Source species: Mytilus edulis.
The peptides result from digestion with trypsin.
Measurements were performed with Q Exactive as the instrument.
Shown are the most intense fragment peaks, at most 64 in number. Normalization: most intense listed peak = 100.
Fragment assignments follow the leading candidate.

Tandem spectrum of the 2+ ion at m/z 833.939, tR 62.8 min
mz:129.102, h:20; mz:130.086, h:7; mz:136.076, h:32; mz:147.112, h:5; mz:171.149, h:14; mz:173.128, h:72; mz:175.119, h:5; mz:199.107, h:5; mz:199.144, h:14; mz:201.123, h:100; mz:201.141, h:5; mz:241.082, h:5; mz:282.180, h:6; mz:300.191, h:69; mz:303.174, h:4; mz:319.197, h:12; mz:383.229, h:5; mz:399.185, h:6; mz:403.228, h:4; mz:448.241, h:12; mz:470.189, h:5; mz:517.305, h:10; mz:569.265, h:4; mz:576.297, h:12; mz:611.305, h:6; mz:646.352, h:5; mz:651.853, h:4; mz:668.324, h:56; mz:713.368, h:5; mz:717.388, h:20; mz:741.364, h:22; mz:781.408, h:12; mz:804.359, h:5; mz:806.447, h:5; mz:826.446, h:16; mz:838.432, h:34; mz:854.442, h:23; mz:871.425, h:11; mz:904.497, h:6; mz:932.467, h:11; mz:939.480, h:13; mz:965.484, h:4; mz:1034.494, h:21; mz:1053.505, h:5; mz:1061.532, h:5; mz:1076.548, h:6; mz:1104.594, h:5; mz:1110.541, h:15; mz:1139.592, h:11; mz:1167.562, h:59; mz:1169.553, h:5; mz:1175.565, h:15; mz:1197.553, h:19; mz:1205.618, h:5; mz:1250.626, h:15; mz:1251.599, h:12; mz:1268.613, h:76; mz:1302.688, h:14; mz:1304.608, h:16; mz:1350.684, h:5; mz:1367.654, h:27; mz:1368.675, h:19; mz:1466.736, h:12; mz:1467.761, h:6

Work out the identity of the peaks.
129.102 y1-H2O+; 130.086 y1-NH3+; 136.076 immonium Y; 147.112 y1+; 171.149 int. VV-CO; 173.128 a2+; 199.144 int. VV; 201.123 b2+; 282.180 b3-H2O+; 300.191 b3+; 319.197 y3+; 448.241 y4+; 611.305 y5+; 668.324 y6+; 781.408 y7+; 838.432 y8+; 939.480 y9+; 1110.541 y11+; 1167.562 y12+; 1251.599 y13-NH3+; 1268.613 y13+; 1466.736 y15+

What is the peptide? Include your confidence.
TVVVTGGNTGIGYETAK
Probability correct: 99%
Runners-up: none close

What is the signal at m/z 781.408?
You are looking at y7+ at m/z 781.408, which corresponds to the last 7 residues (IGYETAK), charge 1+.

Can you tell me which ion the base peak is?
The signal at m/z 201.123 corresponds to b2+, namely the first 2 residues (TV), charge 1+.

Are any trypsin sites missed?
It has none.